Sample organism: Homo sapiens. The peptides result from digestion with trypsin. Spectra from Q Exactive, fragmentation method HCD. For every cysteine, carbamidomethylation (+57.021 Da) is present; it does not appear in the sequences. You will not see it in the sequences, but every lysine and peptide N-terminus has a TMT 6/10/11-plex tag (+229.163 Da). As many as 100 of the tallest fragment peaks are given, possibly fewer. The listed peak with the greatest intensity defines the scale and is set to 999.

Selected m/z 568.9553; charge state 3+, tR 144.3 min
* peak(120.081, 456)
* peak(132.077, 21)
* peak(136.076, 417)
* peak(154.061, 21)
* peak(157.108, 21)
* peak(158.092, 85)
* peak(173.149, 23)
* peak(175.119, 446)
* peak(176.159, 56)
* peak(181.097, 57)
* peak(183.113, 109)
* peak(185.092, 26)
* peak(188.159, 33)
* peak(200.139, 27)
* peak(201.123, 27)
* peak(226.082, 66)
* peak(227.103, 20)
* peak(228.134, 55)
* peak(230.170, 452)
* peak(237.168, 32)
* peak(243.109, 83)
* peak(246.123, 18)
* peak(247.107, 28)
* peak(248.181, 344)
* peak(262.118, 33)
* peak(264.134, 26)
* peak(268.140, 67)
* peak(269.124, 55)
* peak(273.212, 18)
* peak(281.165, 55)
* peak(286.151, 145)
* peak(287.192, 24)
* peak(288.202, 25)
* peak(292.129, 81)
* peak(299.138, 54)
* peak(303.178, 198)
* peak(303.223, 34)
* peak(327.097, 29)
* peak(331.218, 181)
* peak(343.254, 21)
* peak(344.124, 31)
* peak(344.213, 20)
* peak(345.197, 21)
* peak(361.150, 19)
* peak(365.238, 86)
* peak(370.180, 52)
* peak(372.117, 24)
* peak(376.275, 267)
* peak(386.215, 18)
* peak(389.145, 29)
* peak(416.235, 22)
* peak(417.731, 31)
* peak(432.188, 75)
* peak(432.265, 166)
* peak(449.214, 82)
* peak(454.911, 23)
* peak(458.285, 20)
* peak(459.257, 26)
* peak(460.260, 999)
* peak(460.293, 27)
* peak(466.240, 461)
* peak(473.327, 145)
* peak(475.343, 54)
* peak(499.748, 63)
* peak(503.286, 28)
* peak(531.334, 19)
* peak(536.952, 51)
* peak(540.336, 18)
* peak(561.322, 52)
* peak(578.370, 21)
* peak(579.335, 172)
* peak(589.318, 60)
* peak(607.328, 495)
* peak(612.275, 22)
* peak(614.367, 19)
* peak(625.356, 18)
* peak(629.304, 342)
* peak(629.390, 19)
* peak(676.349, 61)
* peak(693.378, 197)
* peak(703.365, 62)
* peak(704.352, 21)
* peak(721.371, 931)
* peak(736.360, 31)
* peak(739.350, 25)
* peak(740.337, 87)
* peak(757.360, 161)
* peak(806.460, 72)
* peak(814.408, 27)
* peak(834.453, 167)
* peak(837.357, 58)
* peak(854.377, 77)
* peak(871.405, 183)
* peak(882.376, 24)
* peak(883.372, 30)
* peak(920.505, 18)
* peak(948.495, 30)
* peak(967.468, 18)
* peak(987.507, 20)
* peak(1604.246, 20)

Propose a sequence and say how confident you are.
TEFNLNQYYQR
Reliability: secure
Other possibilities: n/a

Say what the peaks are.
{"imm. F": 120.081, "imm. Y": 136.076, "y1-H2O": 157.108, "y1-NH3": 158.092, "y1": 175.119, "int NL-CO": 200.139, "int NL": 228.134, "intact tag": 230.170, "int NQ": 243.109, "int FN": 262.118, "int QY-CO": 264.134, "y2-NH3": 286.151, "int QY": 292.129, "y2": 303.178, "a1": 303.223, "b1": 331.218, "a2": 432.265, "y3-NH3": 449.214, "b2": 460.260, "y3": 466.240, "a3": 579.335, "b3-H2O": 589.318, "b3": 607.328, "y4-NH3": 612.275, "y4": 629.304, "a4": 693.378, "b4-H2O": 703.365, "b4": 721.371, "y5-NH3": 740.337, "y5": 757.360, "a5": 806.460, "b5": 834.453, "y6-NH3": 854.377, "y6": 871.405, "a6": 920.505, "b6": 948.495, "y7-NH3": 967.468}